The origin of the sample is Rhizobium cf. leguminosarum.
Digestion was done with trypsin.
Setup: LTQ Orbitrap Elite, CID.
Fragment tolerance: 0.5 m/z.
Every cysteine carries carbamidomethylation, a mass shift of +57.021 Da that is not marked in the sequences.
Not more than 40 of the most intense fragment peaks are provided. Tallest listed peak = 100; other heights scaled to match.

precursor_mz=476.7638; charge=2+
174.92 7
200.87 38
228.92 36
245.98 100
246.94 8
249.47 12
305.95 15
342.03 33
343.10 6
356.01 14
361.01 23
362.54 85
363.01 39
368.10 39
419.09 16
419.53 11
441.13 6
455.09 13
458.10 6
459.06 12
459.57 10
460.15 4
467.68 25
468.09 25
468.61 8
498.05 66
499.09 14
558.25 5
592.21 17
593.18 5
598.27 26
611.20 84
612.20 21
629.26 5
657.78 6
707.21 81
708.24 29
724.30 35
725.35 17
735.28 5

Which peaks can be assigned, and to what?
{"y1": 174.92, "a2": 200.87, "b2": 228.92, "y2": 245.98, "y4^2": 249.47, "y5^2": 305.95, "b3": 342.03, "y3": 361.01, "y6^2": 362.54, "y7^2": 419.09, "b4": 455.09, "precursor-H2O^2": 467.68, "y4": 498.05, "y4 iso1": 499.09, "b5": 592.21, "y5": 611.20, "y5 iso1": 612.20, "b6": 707.21, "b6 iso1": 708.24, "y6": 724.30, "y6 iso1": 725.35}

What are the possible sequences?
DIILHDAR (confidence 99%)